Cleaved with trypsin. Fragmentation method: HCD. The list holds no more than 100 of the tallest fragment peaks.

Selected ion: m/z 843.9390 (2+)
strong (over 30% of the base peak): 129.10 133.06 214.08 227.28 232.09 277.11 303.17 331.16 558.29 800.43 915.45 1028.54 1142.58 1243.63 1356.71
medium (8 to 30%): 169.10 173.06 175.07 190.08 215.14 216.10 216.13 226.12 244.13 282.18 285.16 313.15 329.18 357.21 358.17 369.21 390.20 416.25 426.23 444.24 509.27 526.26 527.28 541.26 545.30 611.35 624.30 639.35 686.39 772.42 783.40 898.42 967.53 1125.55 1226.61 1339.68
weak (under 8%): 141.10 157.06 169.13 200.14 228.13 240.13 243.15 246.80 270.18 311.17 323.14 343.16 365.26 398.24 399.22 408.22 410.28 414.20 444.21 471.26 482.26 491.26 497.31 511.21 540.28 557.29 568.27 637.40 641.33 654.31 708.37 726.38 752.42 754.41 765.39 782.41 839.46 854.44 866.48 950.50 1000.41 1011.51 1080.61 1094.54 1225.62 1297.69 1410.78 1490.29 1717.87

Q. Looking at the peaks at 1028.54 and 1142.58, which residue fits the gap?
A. A gap of 114.04 fits asparagine (N), residue mass 114.04.

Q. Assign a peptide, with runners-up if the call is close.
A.
* SSGVLTNIDNKPALSGN: confident, 99%

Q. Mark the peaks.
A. y1 133.06; internal PA-CO 141.10; b2-H2O 157.06; internal PA 169.10; y2-NH3 173.06; b2 175.07; y2 190.08; internal NI-CO 200.14; b3-H2O 214.08; internal LT 215.14; internal TN 216.10; internal SGV-H2O 226.12; internal NI 228.13; b3 232.09; internal NK 243.15; internal SGV 244.13; internal GVL 270.18; y3 277.11; internal PAL 282.18; a4 303.17; internal LTN-H2O 311.17; b4-H2O 313.15; internal LTN 329.18; b4 331.16; internal NID 343.16; internal SGVL 357.21; internal DNK 358.17; internal PALS 369.21; y4 390.20; internal KPAL 410.28; a5 416.25; b5-H2O 426.23; y5-NH3 444.21; b5 444.24; internal IDNK 471.26; b6-H2O 527.28; y6-H2O 540.28; y6-NH3 541.26; b6 545.30; y6 558.29; b7-H2O 641.33; y7 686.39; b8-H2O 754.41; b8 772.42; y8-NH3 783.40; y8 800.43; y9-NH3 898.42; y9 915.45; y10-NH3 1011.51; y10 1028.54; y11-NH3 1125.55; y11 1142.58; y12-H2O 1225.62; y12-NH3 1226.61; y12 1243.63; b13 1297.69; y13-NH3 1339.68; y13 1356.71

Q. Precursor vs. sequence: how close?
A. With a calculated m/z of 843.9365, the error comes to +3.0 ppm.

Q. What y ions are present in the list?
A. y1, y2, y3, y4, y6, y7, y8, y9, y10, y11, y12 and y13.